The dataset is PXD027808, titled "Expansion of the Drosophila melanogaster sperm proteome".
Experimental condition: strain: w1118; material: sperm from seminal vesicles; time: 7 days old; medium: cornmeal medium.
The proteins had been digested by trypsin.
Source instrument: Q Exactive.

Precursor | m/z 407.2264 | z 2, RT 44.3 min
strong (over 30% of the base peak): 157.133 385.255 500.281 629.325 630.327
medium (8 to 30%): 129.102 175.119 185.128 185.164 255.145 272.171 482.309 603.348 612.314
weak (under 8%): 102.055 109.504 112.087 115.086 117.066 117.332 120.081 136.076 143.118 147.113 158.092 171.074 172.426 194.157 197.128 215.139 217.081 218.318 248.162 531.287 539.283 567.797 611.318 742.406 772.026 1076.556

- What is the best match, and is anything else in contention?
  1. ALEDLPR (0.99)

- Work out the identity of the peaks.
  imm(E): 102.055
imm(R-NH3): 112.087
a2: 157.133
y1-NH3: 158.092
y1: 175.119
b2: 185.128
y2-NH3: 255.145
y2: 272.171
y3: 385.255
y4: 500.281
y5-H2O: 611.318
y5: 629.325
y6: 742.406